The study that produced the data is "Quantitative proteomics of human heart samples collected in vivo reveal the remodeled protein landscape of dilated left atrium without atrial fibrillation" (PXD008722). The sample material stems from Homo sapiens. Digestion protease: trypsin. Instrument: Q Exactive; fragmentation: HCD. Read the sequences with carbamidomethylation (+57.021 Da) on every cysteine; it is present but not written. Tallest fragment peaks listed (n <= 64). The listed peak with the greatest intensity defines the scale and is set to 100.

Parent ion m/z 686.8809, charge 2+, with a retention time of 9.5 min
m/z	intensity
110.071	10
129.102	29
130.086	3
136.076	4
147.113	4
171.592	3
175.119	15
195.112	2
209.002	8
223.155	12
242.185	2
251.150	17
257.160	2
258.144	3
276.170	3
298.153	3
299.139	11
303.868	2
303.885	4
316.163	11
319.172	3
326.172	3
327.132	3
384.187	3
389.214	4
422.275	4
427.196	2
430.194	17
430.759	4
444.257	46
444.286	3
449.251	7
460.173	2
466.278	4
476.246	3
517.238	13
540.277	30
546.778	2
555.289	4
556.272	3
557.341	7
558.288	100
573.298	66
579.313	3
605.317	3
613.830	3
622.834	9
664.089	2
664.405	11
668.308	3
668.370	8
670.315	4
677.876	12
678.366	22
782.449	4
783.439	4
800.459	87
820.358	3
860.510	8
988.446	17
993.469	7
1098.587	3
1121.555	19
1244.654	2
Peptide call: RSSIIKDPSNQK, 99%
Molecular formula: C57H101N19O20; Calculated monoisotopic mass: 1371.7470 Da; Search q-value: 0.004; Protein match: Inactive phospholipase C-like protein 1 (PLCL1, Q15111); Location: 75-86; Order not fixed by the main ion series: R1-I4, K6-D7
Annotated peaks:
110.071	10	unknown
129.102	29	y1-H2O
130.086	3	y1-NH3
136.076	4	unknown
147.113	4	y1
171.592	3	unknown
175.119	15	unknown
195.112	2	unknown
209.002	8	unknown
223.155	12	unknown
242.185	2	unknown
251.150	17	unknown
257.160	2	y2-H2O
258.144	3	y2-NH3
276.170	3	unknown
298.153	3	unknown
299.139	11	unknown
303.868	2	unknown
303.885	4	unknown
316.163	11	unknown
319.172	3	unknown
326.172	3	unknown
327.132	3	unknown
384.187	3	unknown
389.214	4	y3
422.275	4	unknown
427.196	2	internal-PSNQ
430.194	17	unknown
430.759	4	unknown
444.257	46	b4
444.286	3	unknown
449.251	7	unknown
460.173	2	unknown
466.278	4	unknown
476.246	3	y4
517.238	13	unknown
540.277	30	unknown
546.778	2	unknown
555.289	4	y5-H2O
556.272	3	y5-NH3
557.341	7	b5
558.288	100	unknown
573.298	66	y5
579.313	3	unknown
605.317	3	b11-NH3²⁺
613.830	3	b11²⁺
622.834	9	unknown
664.089	2	unknown
664.405	11	unknown
668.308	3	unknown
668.370	8	unknown
670.315	4	y6-H2O
677.876	12	p-H2O²⁺
678.366	22	p-NH3²⁺
782.449	4	b7-H2O
783.439	4	b7-NH3
800.459	87	b7
820.358	3	unknown
860.510	8	unknown
988.446	17	unknown
993.469	7	unknown
1098.587	3	b10
1121.555	19	unknown
1244.654	2	unknown